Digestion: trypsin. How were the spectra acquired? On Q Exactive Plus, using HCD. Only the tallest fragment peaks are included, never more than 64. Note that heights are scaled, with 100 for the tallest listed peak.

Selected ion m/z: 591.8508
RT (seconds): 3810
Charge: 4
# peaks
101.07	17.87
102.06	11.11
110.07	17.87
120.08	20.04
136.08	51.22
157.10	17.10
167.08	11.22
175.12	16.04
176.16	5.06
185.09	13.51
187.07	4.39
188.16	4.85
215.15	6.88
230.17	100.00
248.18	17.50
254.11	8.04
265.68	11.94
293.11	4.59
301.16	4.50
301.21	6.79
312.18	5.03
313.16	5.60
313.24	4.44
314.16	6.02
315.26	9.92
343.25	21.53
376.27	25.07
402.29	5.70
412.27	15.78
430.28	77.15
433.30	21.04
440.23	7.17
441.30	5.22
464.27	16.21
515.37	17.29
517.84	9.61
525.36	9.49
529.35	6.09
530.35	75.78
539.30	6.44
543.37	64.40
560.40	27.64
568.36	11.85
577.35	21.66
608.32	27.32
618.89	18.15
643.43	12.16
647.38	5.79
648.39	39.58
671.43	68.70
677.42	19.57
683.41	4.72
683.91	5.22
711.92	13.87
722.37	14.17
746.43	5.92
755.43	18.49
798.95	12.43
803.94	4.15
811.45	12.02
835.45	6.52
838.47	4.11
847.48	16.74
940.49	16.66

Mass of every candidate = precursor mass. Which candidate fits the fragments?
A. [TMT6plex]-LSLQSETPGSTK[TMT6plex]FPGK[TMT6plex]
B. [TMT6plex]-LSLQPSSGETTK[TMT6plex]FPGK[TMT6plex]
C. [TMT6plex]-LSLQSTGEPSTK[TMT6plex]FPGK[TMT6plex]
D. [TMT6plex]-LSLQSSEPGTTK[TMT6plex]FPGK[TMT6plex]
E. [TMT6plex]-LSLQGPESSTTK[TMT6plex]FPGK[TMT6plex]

Best fit: B

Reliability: 90%
Assigned peaks: 230.17 whole tag; 430.28 b2; 530.35 y3; 671.43 b4; 543.37 b3; 376.27 y1; 343.25 b1; 433.30 y2; 120.08 immonium F; 677.42 y4; 755.43 y10 2+; 618.89 y7 2+; 101.07 immonium Q; 515.37 a3; 157.10 int. PS-CO; 847.48 y12 2+; 412.27 b2-H2O; 711.92 y9 2+; 185.09 int. PS; 798.95 y11 2+; 643.43 a4; 265.68 y3 2+; 568.36 y6 2+; 167.08 int. PS-H2O; 102.06 immonium E; 315.26 a1; 517.84 y5 2+; 525.36 b3-H2O; 746.43 y10-H2O 2+; 402.29 a2; 683.91 y8 2+ isotope; 683.41 y8 2+; 187.07 int. GE